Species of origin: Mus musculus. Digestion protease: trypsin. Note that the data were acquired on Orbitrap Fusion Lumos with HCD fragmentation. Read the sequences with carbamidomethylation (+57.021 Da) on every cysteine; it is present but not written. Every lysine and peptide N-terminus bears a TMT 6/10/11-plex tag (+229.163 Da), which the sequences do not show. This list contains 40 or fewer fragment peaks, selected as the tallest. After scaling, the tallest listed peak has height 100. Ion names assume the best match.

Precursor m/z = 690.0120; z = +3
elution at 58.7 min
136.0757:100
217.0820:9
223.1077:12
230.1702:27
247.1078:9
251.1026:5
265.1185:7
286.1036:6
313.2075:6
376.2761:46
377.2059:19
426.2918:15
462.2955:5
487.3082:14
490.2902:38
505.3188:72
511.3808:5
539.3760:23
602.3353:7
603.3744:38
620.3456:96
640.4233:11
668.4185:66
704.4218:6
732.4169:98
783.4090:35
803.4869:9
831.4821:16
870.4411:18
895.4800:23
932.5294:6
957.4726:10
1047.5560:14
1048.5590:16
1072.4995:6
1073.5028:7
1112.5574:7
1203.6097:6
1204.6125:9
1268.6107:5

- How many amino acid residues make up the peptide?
  The peptide is 13 residues long.

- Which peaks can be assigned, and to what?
  376.2761  y1 +K
505.3188  y2 +E
620.3456  y3 +D
783.4090  y4 +Y
870.4411  y5 +S
957.4726  y6 +S
1072.4995  y7 +D
377.2059  b1 +M[+15.9949]
490.2902  b2 +L
603.3744  b3 +L
732.4169  b4 +E
895.4800  b5 +Y
487.3082  y2-H2O
602.3353  y3-H2O
426.2918  b2-CH4SO
539.3760  b3-CH4SO
668.4185  b4-CH4SO
831.4821  b5-CH4SO
932.5294  b6-CH4SO
1047.5560  b7-CH4SO
462.2955  a2
704.4218  a4
217.0820  internal-TD
223.1077  internal-SY-CO
247.1078  internal-YT-H2O
251.1026  internal-SY
265.1185  internal-YT
136.0757  Imm-Y
230.1702  tag ion
1048.5590  b7-CH4SO 13C
1073.5028  y7 13C

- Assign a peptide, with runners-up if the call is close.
  M[+15.9949]LLEYTDSSYDEK
ID confidence: 0.99

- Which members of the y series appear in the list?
  y1, y2, y3, y4, y5, y6 and y7.

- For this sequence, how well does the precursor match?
  Since the calculated m/z is 690.0114, the error works out to +0.9 ppm.